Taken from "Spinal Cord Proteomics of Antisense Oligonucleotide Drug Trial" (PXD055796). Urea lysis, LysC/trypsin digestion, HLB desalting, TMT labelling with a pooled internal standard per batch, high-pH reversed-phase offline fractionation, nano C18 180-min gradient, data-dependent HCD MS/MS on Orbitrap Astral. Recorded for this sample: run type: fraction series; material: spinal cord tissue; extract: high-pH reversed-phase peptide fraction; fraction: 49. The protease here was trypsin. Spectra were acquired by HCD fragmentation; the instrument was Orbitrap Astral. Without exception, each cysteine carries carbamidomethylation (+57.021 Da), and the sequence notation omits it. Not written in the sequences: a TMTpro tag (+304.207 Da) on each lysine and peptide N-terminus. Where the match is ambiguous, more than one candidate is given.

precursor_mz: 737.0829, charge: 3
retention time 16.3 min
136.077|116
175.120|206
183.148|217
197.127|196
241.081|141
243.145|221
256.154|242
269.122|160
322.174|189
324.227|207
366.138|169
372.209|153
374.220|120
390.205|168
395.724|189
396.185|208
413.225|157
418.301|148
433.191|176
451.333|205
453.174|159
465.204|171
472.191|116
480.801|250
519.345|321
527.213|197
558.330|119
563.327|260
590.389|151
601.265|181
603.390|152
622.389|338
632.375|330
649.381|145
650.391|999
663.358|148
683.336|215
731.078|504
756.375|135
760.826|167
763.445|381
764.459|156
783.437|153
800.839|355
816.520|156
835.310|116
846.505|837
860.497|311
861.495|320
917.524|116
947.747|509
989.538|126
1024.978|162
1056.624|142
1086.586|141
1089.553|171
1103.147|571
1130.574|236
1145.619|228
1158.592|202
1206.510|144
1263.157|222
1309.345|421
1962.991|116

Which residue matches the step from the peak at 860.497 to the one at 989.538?
Here the gap is 129.041, a match for glutamate (E) with its residue mass of 129.043.

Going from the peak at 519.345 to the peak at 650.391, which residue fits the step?
The step is 131.046; methionine (M) has residue mass 131.040 and matches it.

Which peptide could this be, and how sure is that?
ITMPVIFNEPLSFLQR - confident

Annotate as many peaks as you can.
175.12  y1
563.33  y4
763.45  y6
860.50  y7
989.54  y8
418.30  b1
519.35  b2
650.39  b3
846.51  b5
632.38  b3-H2O
622.39  a3
731.08  p-H2O(3+)
558.33  internal PLSFL
861.50  y7 M+1